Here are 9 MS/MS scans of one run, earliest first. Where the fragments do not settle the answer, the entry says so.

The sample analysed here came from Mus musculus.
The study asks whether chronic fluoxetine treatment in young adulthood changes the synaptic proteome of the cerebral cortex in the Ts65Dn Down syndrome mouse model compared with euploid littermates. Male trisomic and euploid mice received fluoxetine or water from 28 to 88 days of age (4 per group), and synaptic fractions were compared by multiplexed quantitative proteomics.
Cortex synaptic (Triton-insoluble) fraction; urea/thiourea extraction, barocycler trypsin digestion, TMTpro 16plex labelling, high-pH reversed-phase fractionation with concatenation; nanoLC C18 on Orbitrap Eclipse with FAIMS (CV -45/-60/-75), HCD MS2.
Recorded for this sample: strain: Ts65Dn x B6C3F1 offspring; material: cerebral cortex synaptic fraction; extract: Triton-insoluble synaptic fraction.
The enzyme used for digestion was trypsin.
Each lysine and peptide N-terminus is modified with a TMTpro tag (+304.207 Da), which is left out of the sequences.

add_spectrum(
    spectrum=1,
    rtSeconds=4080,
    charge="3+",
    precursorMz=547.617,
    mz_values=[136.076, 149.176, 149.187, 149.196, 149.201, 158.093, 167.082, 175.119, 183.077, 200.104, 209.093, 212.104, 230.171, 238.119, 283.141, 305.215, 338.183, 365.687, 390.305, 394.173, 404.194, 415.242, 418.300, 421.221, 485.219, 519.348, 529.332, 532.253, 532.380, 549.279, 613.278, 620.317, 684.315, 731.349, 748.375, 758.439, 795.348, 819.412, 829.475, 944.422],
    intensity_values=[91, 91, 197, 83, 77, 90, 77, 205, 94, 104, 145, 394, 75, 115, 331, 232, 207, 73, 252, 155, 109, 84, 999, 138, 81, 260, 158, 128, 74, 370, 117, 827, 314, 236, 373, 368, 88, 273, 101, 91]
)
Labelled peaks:
y1 +R: 175.12
y2 +Y: 338.18
y3 +M[Oxidation]: 485.22
y4 +Q: 613.28
y5 +A: 684.32
b1 +L: 418.30
b4 +EPN: 758.44
b5 +A: 829.48
y1-NH3: 158.09
y3-CH4SO: 421.22
y4-CH4SO: 549.28
y5-CH4SO: 620.32
y6-CH4SO: 748.38
y6-NH3: 795.35
y7-CH4SO: 819.41
b2-H2O: 529.33
a1: 390.31
a2: 519.35
int. AQ: 200.10
int. PN: 212.10
int. PNA: 283.14
Y immonium: 136.08
cleaved tag: 305.22
Best hit: LEPNAQAQM[Oxidation]YR
Estimated probability: 99%
Close rivals: none close
Cleavages seen: 8 of 10 | Protein match: AP-2 complex subunit alpha-1 (Ap2a1, P17426) | Organism: Mus musculus | Residues whose order the peaks leave open: E2-N4

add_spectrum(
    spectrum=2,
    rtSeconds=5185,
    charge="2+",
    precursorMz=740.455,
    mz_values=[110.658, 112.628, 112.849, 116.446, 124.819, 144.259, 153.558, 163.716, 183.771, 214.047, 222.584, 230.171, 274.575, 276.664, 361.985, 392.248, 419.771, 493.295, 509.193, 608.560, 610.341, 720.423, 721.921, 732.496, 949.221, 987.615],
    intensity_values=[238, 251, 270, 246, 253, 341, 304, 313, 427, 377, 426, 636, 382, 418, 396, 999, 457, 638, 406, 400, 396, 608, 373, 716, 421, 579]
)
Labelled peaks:
y4: 732.50
y7 +PGT: 987.62
b1 +S: 392.25
b2 +T: 493.30
Best hit: STPGTPLAK
Estimated probability: 90%
Close rivals: none close
Cleavages seen: 3 of 8 | Protein match: Myosin light chain 6B (Myl6b, Q8CI43) | Organism: Mus musculus | Residues whose order the peaks leave open: P3-T5, P6-K9

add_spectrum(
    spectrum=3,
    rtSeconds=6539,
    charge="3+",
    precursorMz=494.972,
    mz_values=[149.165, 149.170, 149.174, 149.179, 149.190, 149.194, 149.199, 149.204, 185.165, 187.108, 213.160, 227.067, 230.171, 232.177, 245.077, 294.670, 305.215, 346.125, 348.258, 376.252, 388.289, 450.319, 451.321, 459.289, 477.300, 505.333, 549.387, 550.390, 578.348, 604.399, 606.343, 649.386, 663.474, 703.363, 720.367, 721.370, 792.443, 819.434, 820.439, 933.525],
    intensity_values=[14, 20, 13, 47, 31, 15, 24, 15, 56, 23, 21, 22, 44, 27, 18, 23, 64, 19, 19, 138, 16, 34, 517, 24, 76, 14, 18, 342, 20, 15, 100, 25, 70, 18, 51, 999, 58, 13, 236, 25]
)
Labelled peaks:
y1 +K: 451.32
y2 +V: 550.39
y3 +L: 663.47
b1 +A: 376.25
b2 +T: 477.30
b3 +E: 606.34
b4 +D: 721.37
b5 +V: 820.44
b6 +L: 933.53
b2-H2O: 459.29
b4-H2O: 703.36
a1: 348.26
a3: 578.35
a5: 792.44
int. VL-CO: 185.17
int. VL: 213.16
int. ED-H2O: 227.07
int. ED: 245.08
int. TED: 346.13
cleaved tag: 305.22
Best hit: ATEDVLVK
Estimated probability: 99%
Close rivals: none close
Cleavages seen: 7 of 7 | Protein match: Calsyntenin-1 (Clstn1, Q9EPL2) | Organism: Mus musculus | Residues whose order the peaks leave open: none

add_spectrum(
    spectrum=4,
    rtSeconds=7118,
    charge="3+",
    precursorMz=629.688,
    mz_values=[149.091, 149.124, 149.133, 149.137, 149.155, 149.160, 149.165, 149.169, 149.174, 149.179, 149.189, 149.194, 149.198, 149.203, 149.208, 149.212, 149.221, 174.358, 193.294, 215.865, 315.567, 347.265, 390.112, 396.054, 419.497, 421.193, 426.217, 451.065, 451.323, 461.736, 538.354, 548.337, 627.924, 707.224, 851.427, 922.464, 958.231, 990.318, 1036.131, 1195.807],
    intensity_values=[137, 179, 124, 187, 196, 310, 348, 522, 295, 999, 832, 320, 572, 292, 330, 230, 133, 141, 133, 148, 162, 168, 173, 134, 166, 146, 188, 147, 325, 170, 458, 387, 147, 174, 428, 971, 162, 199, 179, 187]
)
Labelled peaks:
y1 +K: 451.32
y2 +S: 538.35
b3 +GSV: 548.34
b6 +MDG: 851.43
b7 +A: 922.46
Best hit: GSVMDGAIASGVSK
Estimated probability: 90%
Close rivals: none close
Cleavages seen: 5 of 13 | Protein match: WD repeat-containing protein 20 (Wdr20, Q3UWE6) | Organism: Mus musculus | Residues whose order the peaks leave open: G1-V3, M4-G6, I8-V12

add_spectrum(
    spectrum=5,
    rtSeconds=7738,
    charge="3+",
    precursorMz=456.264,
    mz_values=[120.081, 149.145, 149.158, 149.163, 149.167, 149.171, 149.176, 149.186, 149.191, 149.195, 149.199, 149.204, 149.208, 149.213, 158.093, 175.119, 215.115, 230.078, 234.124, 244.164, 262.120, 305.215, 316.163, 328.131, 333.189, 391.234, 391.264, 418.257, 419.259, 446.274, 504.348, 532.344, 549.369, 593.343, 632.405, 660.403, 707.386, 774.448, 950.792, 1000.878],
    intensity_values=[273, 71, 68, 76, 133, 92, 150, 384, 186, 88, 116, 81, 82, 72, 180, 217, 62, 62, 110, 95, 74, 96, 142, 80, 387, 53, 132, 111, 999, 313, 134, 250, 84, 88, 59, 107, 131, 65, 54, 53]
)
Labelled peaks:
y1 +R: 175.12
y3 +TG: 333.19
y4 +I: 446.27
y5 +F: 593.34
y6 +N: 707.39
b1 +N: 419.26
b2 +L: 532.34
b3 +Q: 660.40
b4 +N: 774.45
y1-NH3: 158.09
y2-NH3: 215.12
y3-NH3: 316.16
a1: 391.26
a2: 504.35
a3: 632.41
int. NF-CO: 234.12
int. NF: 262.12
F immonium: 120.08
cleaved tag: 305.22
Best hit: NLQNFITGR
Estimated probability: 99%
Close rivals: none close
Cleavages seen: 7 of 8 | Protein match: Connector enhancer of kinase suppressor of ras 2 (Cnksr2, Q80YA9) | Organism: Mus musculus | Residues whose order the peaks leave open: T7-G8

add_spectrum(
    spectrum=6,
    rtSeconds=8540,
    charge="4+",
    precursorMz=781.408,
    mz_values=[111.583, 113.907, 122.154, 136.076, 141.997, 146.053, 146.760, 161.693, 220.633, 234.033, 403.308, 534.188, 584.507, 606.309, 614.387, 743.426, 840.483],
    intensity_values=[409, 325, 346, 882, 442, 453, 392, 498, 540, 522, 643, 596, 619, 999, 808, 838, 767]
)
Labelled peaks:
y2 +YK: 614.39
y3 +E: 743.43
y4 +P: 840.48
b3 +ADD: 606.31
Y immonium: 136.08
Best hit: ADDYEQVKNVADYYPEYK
Estimated probability: 60%
Close rivals: none close

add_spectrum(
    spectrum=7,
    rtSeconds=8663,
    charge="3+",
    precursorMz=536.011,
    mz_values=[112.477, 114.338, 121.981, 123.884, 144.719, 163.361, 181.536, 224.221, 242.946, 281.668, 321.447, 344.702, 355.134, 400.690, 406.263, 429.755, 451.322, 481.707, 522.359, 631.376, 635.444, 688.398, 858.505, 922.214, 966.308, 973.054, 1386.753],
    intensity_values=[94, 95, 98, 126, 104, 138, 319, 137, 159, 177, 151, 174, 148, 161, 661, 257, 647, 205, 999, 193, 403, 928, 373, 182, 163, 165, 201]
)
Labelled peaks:
y1 +K: 451.32
y2 +A: 522.36
y3 +L: 635.44
b1 +T: 406.26
b3 +PQ: 631.38
b4 +G: 688.40
b6 +IG: 858.51
Best hit: TPQGIGLLAK
Estimated probability: 99%
Close rivals: none close
Cleavages seen: 7 of 9 | Protein match: Potassium voltage-gated channel subfamily KQT member 3 (Kcnq3, Q8K3F6) | Organism: Mus musculus | Residues whose order the peaks leave open: P2-Q3, I5-G6

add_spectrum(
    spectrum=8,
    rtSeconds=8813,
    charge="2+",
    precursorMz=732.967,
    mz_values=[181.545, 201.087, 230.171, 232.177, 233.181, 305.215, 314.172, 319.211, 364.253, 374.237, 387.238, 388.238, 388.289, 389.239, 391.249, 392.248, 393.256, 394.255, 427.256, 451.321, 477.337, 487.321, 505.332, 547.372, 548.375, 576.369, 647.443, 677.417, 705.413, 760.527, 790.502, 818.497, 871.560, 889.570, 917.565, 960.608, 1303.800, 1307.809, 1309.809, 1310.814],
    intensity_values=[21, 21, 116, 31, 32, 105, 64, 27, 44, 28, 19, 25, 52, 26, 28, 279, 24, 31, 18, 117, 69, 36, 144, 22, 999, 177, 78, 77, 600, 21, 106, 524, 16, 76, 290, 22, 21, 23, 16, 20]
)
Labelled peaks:
y1 +K: 451.32
y2 +P: 548.38
y3 +V: 647.44
y4 +L: 760.53
y5 +E: 889.57
y6 +A: 960.61
b1 +S: 392.25
b2 +I: 505.33
b3 +A: 576.37
b4 +E: 705.41
b5 +L: 818.50
b6 +V: 917.57
y5-H2O: 871.56
b2-H2O: 487.32
a1: 364.25
a2: 477.34
a4: 677.42
a5: 790.50
int. AE: 201.09
int. IAE: 314.17
int. IAEL: 427.26
cleaved tag: 305.22
Best hit: SIAELVPK
Estimated probability: 99%
Close rivals: none close
Cleavages seen: 7 of 7 | Protein match: V-type proton ATPase subunit d 1 (Atp6v0d1, P51863) | Organism: Mus musculus | Residues whose order the peaks leave open: none

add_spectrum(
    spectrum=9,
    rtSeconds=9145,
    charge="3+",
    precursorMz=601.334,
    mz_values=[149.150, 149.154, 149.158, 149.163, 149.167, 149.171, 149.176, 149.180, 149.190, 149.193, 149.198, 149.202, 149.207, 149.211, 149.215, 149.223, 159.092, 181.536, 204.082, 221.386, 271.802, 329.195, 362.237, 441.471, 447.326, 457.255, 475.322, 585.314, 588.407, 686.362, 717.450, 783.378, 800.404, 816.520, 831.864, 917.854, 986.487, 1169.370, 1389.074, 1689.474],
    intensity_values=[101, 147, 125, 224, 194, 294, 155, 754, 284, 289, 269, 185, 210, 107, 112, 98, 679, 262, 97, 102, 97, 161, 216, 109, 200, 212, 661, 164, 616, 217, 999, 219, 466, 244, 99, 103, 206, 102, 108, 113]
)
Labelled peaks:
y3 +GPR: 329.20
y4 +Q: 457.26
y5 +Q: 585.31
y6 +T: 686.36
y7 +N: 800.40
y8 +W: 986.49
b1 +G: 362.24
b2 +I: 475.32
b3 +L: 588.41
b4 +E: 717.45
b5 +V: 816.52
y7-NH3: 783.38
a2: 447.33
W immonium: 159.09
Best hit: GILEVWNTQQGPR
Estimated probability: 99%
Close rivals: none close
Cleavages seen: 10 of 12 | Protein match: Rab3 GTPase-activating protein non-catalytic subunit (Rab3gap2, Q8BMG7) | Organism: Mus musculus | Residues whose order the peaks leave open: G11-R13